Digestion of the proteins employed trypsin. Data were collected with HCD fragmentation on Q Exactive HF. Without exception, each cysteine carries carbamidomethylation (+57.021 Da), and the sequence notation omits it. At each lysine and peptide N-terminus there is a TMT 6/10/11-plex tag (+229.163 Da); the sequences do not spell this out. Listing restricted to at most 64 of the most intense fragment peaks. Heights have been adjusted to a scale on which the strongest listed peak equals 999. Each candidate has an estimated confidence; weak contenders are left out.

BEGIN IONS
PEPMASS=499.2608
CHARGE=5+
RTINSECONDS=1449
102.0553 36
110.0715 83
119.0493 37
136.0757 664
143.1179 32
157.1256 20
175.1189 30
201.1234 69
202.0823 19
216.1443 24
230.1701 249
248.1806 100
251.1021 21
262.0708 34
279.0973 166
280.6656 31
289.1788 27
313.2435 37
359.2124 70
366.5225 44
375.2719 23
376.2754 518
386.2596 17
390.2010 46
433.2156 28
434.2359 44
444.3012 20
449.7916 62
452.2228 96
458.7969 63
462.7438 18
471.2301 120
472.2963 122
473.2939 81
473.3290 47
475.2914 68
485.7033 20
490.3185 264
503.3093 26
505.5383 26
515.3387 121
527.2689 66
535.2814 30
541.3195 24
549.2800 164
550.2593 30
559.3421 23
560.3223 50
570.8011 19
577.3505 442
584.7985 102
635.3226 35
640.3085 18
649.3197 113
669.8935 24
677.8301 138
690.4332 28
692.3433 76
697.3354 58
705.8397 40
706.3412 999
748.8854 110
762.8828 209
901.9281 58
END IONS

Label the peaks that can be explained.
{"b12++": 706.3412, "immonium Y": 136.0757, "y1+": 376.2754, "y3+": 577.3505, "y2+": 490.3185, "cleaved tag": 230.1701, "b13++": 762.8828, "internal-YD": 279.0973, "b8++": 549.2800, "b11++": 677.8301, "b12+++": 471.2301, "b10++": 649.3197, "b9++": 584.7985, "b11+++": 452.2228, "immonium H": 110.0715, "y2-NH3+": 473.2939, "internal-IS": 201.1234, "b15++": 901.9281, "b12-H2O++": 697.3354, "y3-NH3+": 560.3223, "b9+++": 390.2010, "b8+++": 366.5225, "b6++": 434.2359, "immonium E": 102.0553, "y3-NH3++": 280.6656, "y4+": 690.4332, "b10+++": 433.2156, "y3++": 289.1788, "y3-H2O+": 559.3421, "internal-YD-CO": 251.1021, "internal-SN": 202.0823, "b10-H2O++": 640.3085}

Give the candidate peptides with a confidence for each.
#1 GTRGEHTEAEGGIYDISNK	99%

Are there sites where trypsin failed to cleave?
1 altogether: after R3.

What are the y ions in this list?
y1, y2, y3 and y4.